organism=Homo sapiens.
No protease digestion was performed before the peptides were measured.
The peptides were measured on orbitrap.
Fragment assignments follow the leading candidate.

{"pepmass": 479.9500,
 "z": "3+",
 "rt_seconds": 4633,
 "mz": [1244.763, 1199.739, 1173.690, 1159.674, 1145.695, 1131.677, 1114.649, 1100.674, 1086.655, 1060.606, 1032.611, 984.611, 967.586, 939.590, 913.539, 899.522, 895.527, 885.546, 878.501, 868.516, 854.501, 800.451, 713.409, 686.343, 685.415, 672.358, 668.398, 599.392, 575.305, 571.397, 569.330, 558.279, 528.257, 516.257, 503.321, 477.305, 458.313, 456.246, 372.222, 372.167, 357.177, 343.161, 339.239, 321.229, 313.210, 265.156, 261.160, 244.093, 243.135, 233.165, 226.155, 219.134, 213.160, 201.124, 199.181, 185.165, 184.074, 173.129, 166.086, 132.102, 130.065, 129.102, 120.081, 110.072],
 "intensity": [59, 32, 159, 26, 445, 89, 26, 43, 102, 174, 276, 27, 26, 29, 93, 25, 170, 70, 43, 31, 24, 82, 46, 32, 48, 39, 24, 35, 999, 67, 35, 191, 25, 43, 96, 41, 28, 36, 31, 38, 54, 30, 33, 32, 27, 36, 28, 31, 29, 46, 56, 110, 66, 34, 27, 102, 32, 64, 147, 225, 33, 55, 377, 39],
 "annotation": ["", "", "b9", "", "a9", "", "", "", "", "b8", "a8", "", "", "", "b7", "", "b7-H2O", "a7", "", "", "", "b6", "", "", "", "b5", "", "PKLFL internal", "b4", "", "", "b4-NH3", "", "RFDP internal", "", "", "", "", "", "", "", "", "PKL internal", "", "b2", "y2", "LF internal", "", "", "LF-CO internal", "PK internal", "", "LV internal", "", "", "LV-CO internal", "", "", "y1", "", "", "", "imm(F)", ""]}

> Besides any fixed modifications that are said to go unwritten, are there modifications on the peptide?
No modification to report.

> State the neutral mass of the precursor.
1436.828 Da = 3 × (m/z − 1.00728).

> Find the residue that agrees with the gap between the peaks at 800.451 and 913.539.
The step is 113.088; leucine or isoleucine (L/I) has residue mass 113.084 and matches it.

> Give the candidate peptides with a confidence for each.
RRFDPKLFLVF
Estimated probability: 99%